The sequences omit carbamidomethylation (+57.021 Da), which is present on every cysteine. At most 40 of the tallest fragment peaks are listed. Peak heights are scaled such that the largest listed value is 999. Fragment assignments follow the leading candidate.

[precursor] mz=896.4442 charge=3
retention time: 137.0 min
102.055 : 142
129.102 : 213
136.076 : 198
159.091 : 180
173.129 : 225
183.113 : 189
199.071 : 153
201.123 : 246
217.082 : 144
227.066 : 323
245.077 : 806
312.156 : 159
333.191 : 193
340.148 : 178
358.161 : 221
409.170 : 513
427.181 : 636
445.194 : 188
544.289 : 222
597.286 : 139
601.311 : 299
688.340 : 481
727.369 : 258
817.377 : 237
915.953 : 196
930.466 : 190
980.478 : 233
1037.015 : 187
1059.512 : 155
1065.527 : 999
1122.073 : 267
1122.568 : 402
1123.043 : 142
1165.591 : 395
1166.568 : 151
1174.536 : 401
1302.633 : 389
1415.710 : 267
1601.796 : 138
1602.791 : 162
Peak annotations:
333.191 → y2+ +WK
544.289 → y4+ +PN
601.311 → y5+ +G
688.340 → y6+ +S
817.377 → y7+ +E
930.466 → y8+ +L
1059.512 → y9+ +E
1174.536 → y10+ +D
1302.633 → y11+ +K
1415.710 → y12+ +L
1601.796 → y13+ +W
915.953 → y15++ +TQ
980.478 → y16++ +E
1037.015 → y17++ +L
1065.527 → y18++ +G
1122.073 → y19++ +L
1165.591 → y20++ +S
245.077 → b2+ +ED
358.161 → b3+ +L
445.194 → b4+ +S
129.102 → y1-H2O+
227.066 → b2-H2O+
340.148 → b3-H2O+
427.181 → b4-H2O+
597.286 → b6-H2O+
102.055 → a1+
217.082 → a2+
173.129 → internal LS-CO
183.113 → internal LS-H2O
201.123 → internal LS
159.091 → imm W
1122.568 → y19++ iso1
1602.791 → y13+ iso1
Candidate: EDLSLGLETQWLKDELESGPNWK, probability 0.50 / EDISLGLETQWLKDELESGPNWK, probability 0.50
These differ only by I and L, which have the same mass.
Measured neutral mass: 2686.311 Da

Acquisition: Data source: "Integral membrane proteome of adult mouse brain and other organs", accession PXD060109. Origin (species): Mus musculus. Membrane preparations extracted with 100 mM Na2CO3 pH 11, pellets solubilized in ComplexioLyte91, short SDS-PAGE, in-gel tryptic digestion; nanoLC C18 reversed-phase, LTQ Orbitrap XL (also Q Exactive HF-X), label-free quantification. Experimental condition: genotype: wild type; material: lung; extract: integral membrane fraction (carbonate-extracted); time: adult. The proteins had been digested by trypsin.